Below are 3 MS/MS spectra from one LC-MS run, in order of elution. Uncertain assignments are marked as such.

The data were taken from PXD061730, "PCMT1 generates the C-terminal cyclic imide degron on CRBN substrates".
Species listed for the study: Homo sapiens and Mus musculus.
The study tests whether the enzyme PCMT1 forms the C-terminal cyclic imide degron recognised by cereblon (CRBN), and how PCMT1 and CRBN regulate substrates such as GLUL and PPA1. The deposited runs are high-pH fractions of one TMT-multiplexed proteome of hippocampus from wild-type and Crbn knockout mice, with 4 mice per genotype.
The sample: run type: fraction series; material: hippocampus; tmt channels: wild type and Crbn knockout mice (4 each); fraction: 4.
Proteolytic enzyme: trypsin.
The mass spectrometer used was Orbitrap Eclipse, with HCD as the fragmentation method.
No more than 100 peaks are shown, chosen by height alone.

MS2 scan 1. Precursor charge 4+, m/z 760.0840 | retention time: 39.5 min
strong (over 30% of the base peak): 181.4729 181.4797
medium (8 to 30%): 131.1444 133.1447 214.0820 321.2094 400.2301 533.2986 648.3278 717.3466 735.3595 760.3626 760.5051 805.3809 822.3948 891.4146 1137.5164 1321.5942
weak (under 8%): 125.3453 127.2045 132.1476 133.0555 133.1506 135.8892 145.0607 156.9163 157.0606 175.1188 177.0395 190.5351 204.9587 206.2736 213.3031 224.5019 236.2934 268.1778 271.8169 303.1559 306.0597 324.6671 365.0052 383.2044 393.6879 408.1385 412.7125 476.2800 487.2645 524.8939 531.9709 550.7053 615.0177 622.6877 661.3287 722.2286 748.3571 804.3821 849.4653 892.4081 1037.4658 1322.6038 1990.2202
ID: [+304.2071]-GGGGN[+0.9840]SSSSGSGSGSGSGSPSTGSSGSSSSPGAR (prob. 90%)
PTMs: a TMTpro tag on the N-terminus and deamidation on N5
Assigned peaks: 175.1188 y1; 400.2301 y4; 487.2645 y5; 661.3287 y7; 748.3571 y8; 805.3809 y9; 1137.5164 y13; 1321.5942 y15; 476.2800 b3; 533.2986 b4; 648.3278 b5; 735.3595 b6; 822.3948 b7; 383.2044 y4-17; 717.3466 b6-18; 804.3821 b7-18; 891.4146 b8-18; 131.1444 reporter ion; 132.1476 reporter ion; 133.1447 reporter ion; 133.1506 reporter ion; 1322.6038 y15 iso1

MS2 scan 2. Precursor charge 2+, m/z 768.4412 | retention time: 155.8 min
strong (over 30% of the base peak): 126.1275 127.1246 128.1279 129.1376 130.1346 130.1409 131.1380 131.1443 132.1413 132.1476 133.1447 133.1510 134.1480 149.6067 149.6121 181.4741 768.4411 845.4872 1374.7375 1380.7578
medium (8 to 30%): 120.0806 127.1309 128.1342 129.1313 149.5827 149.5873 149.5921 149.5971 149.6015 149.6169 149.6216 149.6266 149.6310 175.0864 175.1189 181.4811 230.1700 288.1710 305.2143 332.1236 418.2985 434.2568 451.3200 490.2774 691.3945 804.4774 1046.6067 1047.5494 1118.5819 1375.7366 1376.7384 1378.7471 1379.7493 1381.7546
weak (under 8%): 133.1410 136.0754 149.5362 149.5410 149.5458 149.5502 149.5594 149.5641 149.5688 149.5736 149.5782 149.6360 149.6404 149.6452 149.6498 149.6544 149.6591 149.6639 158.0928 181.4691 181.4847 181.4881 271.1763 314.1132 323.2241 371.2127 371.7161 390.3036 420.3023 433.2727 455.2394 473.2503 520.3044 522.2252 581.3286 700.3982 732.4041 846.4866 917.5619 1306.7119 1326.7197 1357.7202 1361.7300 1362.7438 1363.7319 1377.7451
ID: [+304.2071]-LASDLLEW[+15.9949]IR (prob. 75%)
Assigned peaks: 175.1189 y1; 490.2774 y3; 732.4041 y5; 845.4872 y6; 1047.5494 y8; 1118.5819 y9; 418.2985 b1; 691.3945 b4; 804.4774 b5; 917.5619 b6; 1046.6067 b7; 158.0928 y1-17; 271.1763 y2-17; 473.2503 y3-17; 390.3036 a1; 768.4411 parent^2; 305.2143 intact tag; 126.1275 reporter ion; 127.1246 reporter ion; 127.1309 reporter ion; 128.1279 reporter ion; 128.1342 reporter ion; 129.1313 reporter ion; 129.1376 reporter ion; 130.1346 reporter ion; 130.1409 reporter ion; 131.1380 reporter ion; 131.1443 reporter ion; 132.1413 reporter ion; 132.1476 reporter ion; 133.1410 reporter ion; 133.1447 reporter ion; 133.1510 reporter ion; 134.1480 reporter ion; 846.4866 y6 iso1

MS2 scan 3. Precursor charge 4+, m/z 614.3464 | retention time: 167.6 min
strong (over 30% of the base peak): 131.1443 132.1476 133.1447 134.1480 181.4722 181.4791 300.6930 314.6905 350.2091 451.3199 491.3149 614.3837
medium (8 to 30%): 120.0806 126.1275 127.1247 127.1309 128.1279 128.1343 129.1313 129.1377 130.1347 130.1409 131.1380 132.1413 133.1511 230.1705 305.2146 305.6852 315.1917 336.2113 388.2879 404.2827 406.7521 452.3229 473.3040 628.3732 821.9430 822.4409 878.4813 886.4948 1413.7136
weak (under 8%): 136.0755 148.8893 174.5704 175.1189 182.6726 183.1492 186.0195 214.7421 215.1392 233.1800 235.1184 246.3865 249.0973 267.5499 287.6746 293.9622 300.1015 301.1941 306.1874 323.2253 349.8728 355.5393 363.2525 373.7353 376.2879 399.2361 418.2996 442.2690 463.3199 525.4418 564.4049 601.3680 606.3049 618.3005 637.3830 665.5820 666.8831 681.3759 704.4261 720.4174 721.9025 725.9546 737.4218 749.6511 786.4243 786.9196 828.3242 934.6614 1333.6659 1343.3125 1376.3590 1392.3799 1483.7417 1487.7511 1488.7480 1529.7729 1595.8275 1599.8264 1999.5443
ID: [+304.2071]-VSHALAEGLGVIAC[+57.0215]IGEK[+304.2071] + a sodium ion in place of a proton (+21.982 Da) (site open) (prob. 90%)
Assigned peaks: 451.3199 y1; 637.3830 y3; 786.4243 y12^2; 821.9430 y13^2; 878.4813 y14^2; 404.2827 b1; 491.3149 b2; 628.3732 b3; 314.6905 b3^2; 350.2091 b4^2; 406.7521 b5^2; 442.2690 b6^2; 737.4218 b12^2; 473.3040 b2-18; 305.6852 b3-18^2; 376.2879 a1; 463.3199 a2; 305.2146 intact tag; 126.1275 reporter ion; 127.1247 reporter ion; 127.1309 reporter ion; 128.1279 reporter ion; 128.1343 reporter ion; 129.1313 reporter ion; 129.1377 reporter ion; 130.1347 reporter ion; 130.1409 reporter ion; 131.1380 reporter ion; 131.1443 reporter ion; 132.1413 reporter ion; 132.1476 reporter ion; 133.1447 reporter ion; 133.1511 reporter ion; 134.1480 reporter ion; 306.1874 b3-18^2 iso1; 315.1917 b3^2 iso1; 452.3229 y1 iso1; 786.9196 y12^2 iso1; 822.4409 y13^2 iso1